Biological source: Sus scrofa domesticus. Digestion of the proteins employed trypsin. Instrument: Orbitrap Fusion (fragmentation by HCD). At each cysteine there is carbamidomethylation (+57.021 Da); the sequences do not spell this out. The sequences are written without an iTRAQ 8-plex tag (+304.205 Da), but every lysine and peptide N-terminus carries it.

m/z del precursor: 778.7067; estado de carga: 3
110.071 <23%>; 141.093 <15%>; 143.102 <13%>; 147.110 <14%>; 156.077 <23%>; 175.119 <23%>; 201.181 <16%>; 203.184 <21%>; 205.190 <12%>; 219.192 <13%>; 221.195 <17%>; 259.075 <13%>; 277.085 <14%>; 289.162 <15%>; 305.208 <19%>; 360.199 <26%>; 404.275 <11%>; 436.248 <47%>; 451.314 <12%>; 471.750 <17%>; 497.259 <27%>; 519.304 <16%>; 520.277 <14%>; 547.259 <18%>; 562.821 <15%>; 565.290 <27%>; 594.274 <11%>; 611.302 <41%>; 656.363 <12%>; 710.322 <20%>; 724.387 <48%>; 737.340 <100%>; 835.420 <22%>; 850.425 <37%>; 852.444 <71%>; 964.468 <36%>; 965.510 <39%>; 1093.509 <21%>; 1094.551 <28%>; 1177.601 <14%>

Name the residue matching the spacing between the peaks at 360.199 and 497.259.
The gap equals 137.060 and corresponds to histidine (H), which has a residue mass of 137.059.

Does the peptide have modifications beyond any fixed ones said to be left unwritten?
The answer is yes: oxidation on M8.

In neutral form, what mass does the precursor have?
2333.098 Da, where the mass equals 3 times (m/z − 1.00728).

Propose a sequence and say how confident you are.
MEGDLNEM(ox)EIQLNHANR
Estimated confidence: 0.99

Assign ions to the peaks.
Imm-H (110.071); y1 (175.119); internal EM(ox)-18 (259.075); internal EM(ox) (277.085); y2 (289.162); y3 (360.199); b1 (436.248); y4 (497.259); b2 (565.290); y5-17 (594.274); y5 (611.302); y6 (724.387); b4 (737.340); y7-17 (835.420); b5 (850.425); y7 (852.444); b6 (964.468); y8 (965.510); b7 (1093.509); y9 (1094.551); y10-64 (1177.601)

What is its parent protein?
Myosin-2 (MYH2, Q9TV63), residues 1622 to 1638 (not unique: other genes encoding it, 12).

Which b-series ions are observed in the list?
b1, b2, b4, b5, b6 and b7.

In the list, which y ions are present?
y1, y2, y3, y4, y5, y6, y7, y8 and y9.

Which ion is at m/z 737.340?
The ion observed at m/z 737.340 is b4. It represents the first 4 residues (MEGD), charge 1+.